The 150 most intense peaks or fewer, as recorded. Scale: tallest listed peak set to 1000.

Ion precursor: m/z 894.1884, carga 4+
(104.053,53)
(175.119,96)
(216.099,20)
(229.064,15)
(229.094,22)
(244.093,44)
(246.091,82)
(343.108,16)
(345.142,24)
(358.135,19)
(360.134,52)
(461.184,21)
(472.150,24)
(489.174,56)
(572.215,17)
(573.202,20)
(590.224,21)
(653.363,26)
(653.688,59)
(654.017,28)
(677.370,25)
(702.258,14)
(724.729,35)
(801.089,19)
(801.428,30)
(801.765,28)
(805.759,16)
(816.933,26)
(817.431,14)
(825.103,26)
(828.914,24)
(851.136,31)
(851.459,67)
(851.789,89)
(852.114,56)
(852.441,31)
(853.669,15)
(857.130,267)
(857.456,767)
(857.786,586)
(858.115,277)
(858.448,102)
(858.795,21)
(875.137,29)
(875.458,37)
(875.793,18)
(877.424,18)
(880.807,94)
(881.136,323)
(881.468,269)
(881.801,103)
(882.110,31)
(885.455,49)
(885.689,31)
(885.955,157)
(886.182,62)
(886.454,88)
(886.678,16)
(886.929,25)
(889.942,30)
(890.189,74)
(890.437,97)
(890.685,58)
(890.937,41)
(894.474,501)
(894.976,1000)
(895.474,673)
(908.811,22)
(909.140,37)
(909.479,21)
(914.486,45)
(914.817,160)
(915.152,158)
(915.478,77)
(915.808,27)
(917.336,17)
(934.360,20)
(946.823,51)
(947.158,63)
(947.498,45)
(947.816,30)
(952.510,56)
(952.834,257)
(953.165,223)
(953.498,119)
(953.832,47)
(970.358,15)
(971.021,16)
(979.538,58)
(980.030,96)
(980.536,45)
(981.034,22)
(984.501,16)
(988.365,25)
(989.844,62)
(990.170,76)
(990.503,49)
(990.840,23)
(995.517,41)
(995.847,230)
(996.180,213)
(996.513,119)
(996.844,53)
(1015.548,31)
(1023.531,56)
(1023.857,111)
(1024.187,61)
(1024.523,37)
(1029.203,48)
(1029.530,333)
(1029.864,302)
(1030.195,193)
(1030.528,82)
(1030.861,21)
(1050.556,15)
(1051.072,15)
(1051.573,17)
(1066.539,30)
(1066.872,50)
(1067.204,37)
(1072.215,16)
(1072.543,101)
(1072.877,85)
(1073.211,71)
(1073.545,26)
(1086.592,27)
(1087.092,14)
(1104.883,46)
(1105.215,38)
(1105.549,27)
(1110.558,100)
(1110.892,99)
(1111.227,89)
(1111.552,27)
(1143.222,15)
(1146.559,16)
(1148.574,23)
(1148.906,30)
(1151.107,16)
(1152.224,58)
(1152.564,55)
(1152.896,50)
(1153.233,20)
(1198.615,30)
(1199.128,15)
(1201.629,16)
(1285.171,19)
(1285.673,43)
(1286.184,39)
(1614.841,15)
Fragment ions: 175.12 -> y1 +R | 979.54 -> y19++ | 653.36 -> y19+++ | 1050.56 -> y21++ +AA | 801.09 -> y24+++ +TEA | 1285.17 -> y26++ +PA | 857.13 -> y26+++ | 880.81 -> y27+++ +A | 914.49 -> y28+++ +T | 952.51 -> y29+++ +N | 995.52 -> y30+++ +E | 1029.20 -> y31+++ +T | 1072.22 -> y32+++ +E | 246.09 -> b2 +MN | 360.13 -> b3 +N | 489.17 -> b4 +E | 590.22 -> b5 +T | 934.36 -> b8 +ENT | 971.02 -> y19-NH3++ | 229.06 -> b2-NH3 | 343.11 -> b3-NH3 | 472.15 -> b4-NH3 | 572.22 -> b5-H2O | 573.20 -> b5-NH3 | 917.34 -> b8-NH3 | 988.37 -> b9-NH3 | 461.18 -> a4 | 889.94 -> prec-NH3++++ | 216.10 -> int TGG | 345.14 -> int NET | 358.14 -> int NNE | 104.05 -> imm(M) | 801.43 -> y24+++ isotope | 801.77 -> y24+++ 2nd isotope | 890.19 -> prec-NH3++++ isotope | 890.44 -> prec-NH3++++ 2nd isotope | 890.69 -> prec-NH3++++ 3rd isotope | 1285.67 -> y26++ isotope | 1286.18 -> y26++ 2nd isotope
Potential peptides:
1. MNNETENTAPATEAAAPAQAQQPATGGRGPRGPRR, probability 0.90
PTMs: none | Precursor error: -0.2 ppm | Intensity explained: 14% | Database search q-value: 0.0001 | Protein match: Small ribosomal subunit protein uS5 (rpsE, A0A2N8I790) | Residues: 1-35 | Taxon: Akkermansia muciniphila | Order not fixed by the main ion series: M1-N2, P10-A11, T12-A14, P17-R34

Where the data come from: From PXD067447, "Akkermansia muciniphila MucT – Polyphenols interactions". The specimen is from Akkermansia muciniphila ATCC BAA-835. Sample conditions: strain: MucT (ATCC BAA-835); material: cells; medium: basal medium; treatment: vehicle control; time: 12 h. Protease for the digest: trypsin. Instrument and fragmentation method: Orbitrap Exploris 480, HCD.